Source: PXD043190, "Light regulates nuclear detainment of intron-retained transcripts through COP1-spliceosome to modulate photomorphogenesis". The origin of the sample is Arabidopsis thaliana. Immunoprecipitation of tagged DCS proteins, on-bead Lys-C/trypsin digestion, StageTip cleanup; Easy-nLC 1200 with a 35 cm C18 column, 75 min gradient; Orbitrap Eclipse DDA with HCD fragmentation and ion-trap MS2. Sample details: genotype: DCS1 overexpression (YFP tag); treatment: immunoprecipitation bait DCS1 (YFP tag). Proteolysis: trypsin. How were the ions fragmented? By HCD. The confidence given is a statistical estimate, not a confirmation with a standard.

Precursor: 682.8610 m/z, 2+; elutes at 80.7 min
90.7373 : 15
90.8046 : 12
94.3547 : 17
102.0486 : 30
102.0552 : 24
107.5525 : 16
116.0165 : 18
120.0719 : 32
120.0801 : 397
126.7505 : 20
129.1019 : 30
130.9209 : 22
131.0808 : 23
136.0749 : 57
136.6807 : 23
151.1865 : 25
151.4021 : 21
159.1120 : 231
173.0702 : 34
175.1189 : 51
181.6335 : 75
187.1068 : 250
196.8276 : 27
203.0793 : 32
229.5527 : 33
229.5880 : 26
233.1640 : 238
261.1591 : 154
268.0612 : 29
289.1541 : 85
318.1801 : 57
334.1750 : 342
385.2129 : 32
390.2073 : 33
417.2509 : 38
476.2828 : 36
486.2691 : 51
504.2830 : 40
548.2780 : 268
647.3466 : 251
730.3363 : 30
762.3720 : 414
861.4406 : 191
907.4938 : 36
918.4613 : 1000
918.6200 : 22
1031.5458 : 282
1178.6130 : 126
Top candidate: SVFLGVDVGTGSAR
Probability: 0.99
Chemical formula: C59H97N17O20; Precursor mass error: -1.6 ppm; Explained intensity: 84%; Bond coverage: 9 of 13; Precursor neutral mass: 1363.707 Da
Fragment annotation:
* 120.08 = immonium F
* 159.11 = a2
* 175.12 = y1
* 187.11 = b2
* 233.16 = int. FL-CO
* 261.16 = int. FL
* 318.18 = int. FLG
* 334.18 = b3
* 390.21 = y4
* 417.25 = int. VFLG
* 476.28 = a5
* 486.27 = b5-H2O
* 504.28 = b5
* 548.28 = y6
* 647.35 = y7
* 762.37 = y8
* 861.44 = y9
* 918.46 = y10
* 1031.55 = y11
* 1178.61 = y12